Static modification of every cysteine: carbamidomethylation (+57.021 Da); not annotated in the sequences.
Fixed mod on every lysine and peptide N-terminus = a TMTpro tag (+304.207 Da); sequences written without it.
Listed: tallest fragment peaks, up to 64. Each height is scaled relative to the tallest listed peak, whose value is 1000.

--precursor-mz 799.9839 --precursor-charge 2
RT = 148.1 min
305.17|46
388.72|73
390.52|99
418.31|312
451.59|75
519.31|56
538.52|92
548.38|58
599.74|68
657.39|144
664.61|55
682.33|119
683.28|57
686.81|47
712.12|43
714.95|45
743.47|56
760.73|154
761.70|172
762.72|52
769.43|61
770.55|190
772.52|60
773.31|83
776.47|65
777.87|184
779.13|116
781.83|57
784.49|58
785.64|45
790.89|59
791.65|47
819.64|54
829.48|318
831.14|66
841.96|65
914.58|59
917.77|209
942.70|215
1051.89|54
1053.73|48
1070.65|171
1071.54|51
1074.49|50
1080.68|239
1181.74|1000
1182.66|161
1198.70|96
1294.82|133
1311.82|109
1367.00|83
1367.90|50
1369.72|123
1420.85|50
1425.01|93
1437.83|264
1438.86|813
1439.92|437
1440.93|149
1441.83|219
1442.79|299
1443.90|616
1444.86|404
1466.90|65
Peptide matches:
1) ITYFIQQLLR	99%
Modified residues: only the fixed ones | Monoisotopic mass: 1597.9517 Da | Mass error: +1.0 ppm | Bond coverage: 9 of 9 | Neutral mass: 1597.953 Da | Cleavage: one end was not made by the enzyme
Matched peaks:
mz,ion
418.31,b1
519.31,b2
657.39,y5
682.33,b3
683.28,b3 M+1
770.55,y6
829.48,b4
914.58,a5
917.77,y7
942.70,b5
1053.73,b6-NH3
1070.65,b6
1071.54,b6 M+1
1080.68,y8
1181.74,y9
1182.66,y9 M+1
1198.70,b7
1294.82,b8-NH3
1311.82,b8
1425.01,b9

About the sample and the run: Source species: Mus musculus. Proteomics part of a multi-omics study of retinal aging across nine genetically diverse mouse strains (C57BL/6J, 129S1/SvImJ, NZO/HlLtJ, WSB/EiJ, CAST/EiJ, PWK/PhJ, NOD/ShiLtJ, A/J, BALB/cJ) at 4, 12 and 18+ months in both sexes. Retinal samples were randomized into TMTpro 16-plex multiplexes with a pooled carrier channel, so each run mixes strains and ages. Digestion was done with trypsin. Instrument: Orbitrap Eclipse (fragmentation by CID). The fragment scans are low resolution (about ±0.5 m/z).